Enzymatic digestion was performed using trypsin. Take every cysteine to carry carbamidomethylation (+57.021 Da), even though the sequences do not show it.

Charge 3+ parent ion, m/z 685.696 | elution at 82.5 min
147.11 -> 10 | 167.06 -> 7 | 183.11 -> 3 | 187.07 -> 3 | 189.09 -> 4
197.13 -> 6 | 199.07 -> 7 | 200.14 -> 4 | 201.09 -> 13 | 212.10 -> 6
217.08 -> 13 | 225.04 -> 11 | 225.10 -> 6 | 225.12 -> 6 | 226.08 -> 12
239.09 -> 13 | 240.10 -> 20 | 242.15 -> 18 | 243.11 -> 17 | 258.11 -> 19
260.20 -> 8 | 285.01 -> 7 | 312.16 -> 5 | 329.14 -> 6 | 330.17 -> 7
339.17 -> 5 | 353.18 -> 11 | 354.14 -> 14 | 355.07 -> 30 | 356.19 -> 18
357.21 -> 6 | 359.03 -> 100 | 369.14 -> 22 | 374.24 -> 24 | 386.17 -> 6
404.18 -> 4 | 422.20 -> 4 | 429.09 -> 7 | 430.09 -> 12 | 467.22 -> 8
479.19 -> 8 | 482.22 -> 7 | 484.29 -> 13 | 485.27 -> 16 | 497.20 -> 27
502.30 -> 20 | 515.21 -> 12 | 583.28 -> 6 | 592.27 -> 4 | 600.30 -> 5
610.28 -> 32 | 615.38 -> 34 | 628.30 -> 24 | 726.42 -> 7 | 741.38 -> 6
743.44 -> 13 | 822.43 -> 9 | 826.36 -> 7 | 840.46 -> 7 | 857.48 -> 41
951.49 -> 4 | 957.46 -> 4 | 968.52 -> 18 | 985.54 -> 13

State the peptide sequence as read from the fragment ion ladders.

Precursor: m/z 685.696; charge: 3+; neutral mass: 2054.066 Da.

Stepping through the y ions from the C-terminus, beginning from water plus a proton (19.018):
y1 147.11: +128.09 = K
y2 260.20: +113.09 = L/I
y3 374.24: +114.04 = N
y4 502.30: +128.06 = Q
y5 615.38: +113.08 = L/I
y6 743.44: +128.06 = Q
y7 857.48: +114.04 = N
y8 985.54: +128.06 = Q
Delta mass, final y ion to intact peptide (MH+): 1069.53 = a stretch that the mass alone does not identify

Here is the b series, read from the N-terminus and starting from a proton (1.007):
b 187.07: +186.06 = a mass that would fit W, or A + D, or E + G
b 258.11: +71.04 = A
b 515.21: +257.10 = a mass that would fit A + W, or C(+57.02) + P, or E + Q
b 628.30: +113.09 = L/I
b 741.38: +113.08 = L/I
b 957.46: +216.08 = a mass that would fit D + T, or E + S

Given the precursor mass, the b ion at 957.46 and the y ion at 985.54 break bonds that are 113.08 apart: L/I

Combined: [186.06 Da]A[257.10 Da]LL[216.08 Da]LQNQLQNLK. These steps give only the mass of each gap. L stands for leucine or isoleucine, which have the same mass.

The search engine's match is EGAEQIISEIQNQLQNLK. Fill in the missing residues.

EG weighs 186.064, for the gap of 186.06.
EQ weighs 257.101, for the gap of 257.10.
SE weighs 216.075, for the gap of 216.08.
The peptide's calculated mass is 2054.064 Da.

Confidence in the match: almost certain
Peak annotations: y1 at 147.11, y2 at 260.20, y3 at 374.24, y4 at 502.30, y5 at 615.38, y6 at 743.44, y7 at 857.48, y8 at 985.54, b2 at 187.07, b3 at 258.11, b5 at 515.21, b6 at 628.30, b7 at 741.38, b9 at 957.46, y3-17 at 357.21, y4-18 at 484.29, y4-17 at 485.27, y6-17 at 726.42, y7-17 at 840.46, y8-17 at 968.52, b3-18 at 240.10, b4-18 at 369.14, b5-18 at 497.20, b6-18 at 610.28, a6 at 600.30, SE-28 internal at 189.09, SE-18 internal at 199.07, AE internal at 201.09, SE internal at 217.08, QI internal at 242.15, QN internal at 243.11, ISE-18 internal at 312.16, AEQ internal at 329.14, ISE internal at 330.17, IQN internal at 356.19, GAEQ internal at 386.17